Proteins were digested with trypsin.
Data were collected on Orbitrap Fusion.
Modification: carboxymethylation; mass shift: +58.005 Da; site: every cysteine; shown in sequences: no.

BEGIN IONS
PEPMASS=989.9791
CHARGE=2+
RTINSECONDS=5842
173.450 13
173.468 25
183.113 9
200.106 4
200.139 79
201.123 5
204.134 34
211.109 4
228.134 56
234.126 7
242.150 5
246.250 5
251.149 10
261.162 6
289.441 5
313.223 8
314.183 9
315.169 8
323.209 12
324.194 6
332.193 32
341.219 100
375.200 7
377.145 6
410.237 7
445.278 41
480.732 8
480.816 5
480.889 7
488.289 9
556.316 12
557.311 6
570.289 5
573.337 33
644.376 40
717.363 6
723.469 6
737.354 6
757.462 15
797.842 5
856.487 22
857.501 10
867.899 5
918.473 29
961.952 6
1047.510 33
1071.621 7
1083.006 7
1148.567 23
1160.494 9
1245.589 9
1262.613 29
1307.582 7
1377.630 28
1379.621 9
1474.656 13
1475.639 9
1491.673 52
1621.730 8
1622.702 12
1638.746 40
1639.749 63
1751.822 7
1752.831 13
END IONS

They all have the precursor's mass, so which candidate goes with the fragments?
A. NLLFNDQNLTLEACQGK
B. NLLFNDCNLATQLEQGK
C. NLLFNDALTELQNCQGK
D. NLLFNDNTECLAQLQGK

Answer: D

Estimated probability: 0.99
Assigned peaks: 204.134 (y2 +GK) | 332.193 (y3 +Q) | 445.278 (y4 +L) | 573.337 (y5 +Q) | 644.376 (y6 +A) | 757.462 (y7 +L) | 918.473 (y8 +C) | 1047.510 (y9 +E) | 1148.567 (y10 +T) | 1262.613 (y11 +N) | 1377.630 (y12 +D) | 1491.673 (y13 +N) | 1638.746 (y14 +F) | 1751.822 (y15 +L) | 228.134 (b2 +NL) | 341.219 (b3 +L) | 488.289 (b4 +F) | 717.363 (b6 +ND) | 314.183 (y3-H2O) | 315.169 (y3-NH3) | 556.316 (y5-NH3) | 1245.589 (y11-NH3) | 1474.656 (y13-NH3) | 1621.730 (y14-NH3) | 867.899 (y15-NH3 2+) | 211.109 (b2-NH3) | 323.209 (b3-H2O) | 324.194 (b3-NH3) | 200.139 (a2) | 313.223 (a3) | 242.150 (internal QL) | 261.162 (internal LF) | 377.145 (internal FND) | 1639.749 (y14 M+1) | 1752.831 (y15 M+1)